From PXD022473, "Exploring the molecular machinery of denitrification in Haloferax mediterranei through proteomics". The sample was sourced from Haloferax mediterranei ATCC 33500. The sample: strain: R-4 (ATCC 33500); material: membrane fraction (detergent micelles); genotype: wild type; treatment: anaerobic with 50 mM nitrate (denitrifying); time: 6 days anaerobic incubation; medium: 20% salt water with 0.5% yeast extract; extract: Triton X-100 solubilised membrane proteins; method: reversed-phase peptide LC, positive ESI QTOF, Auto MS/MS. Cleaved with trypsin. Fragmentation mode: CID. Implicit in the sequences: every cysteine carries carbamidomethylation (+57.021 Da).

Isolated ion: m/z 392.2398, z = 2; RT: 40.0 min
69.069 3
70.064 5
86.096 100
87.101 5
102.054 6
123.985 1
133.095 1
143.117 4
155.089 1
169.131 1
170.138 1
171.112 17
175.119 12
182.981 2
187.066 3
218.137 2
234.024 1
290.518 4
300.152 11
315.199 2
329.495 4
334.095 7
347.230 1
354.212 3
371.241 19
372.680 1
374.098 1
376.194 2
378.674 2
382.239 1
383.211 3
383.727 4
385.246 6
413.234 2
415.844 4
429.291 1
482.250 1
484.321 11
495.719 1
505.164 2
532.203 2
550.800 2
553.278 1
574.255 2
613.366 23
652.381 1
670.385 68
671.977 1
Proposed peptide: IGELPVR (99%)
Elemental formula: C35H62N10O10
Precursor error: +0.0 ppm
Share of listed intensity explained: 81%
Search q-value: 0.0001
Species: Haloferax mediterranei
Neutral mass: 782.465 Da
Peak identities:
mz,ion
175.119,y1
371.241,y3
484.321,y4
613.366,y5
670.385,y6
171.112,b2
300.152,b3
413.234,b4
354.212,y3-NH3
652.381,y6-H2O
143.117,a2
383.727,precursor-NH3^2+
70.064,immonium P
86.096,immonium L/I
102.054,immonium E
87.101,immonium L/I isotope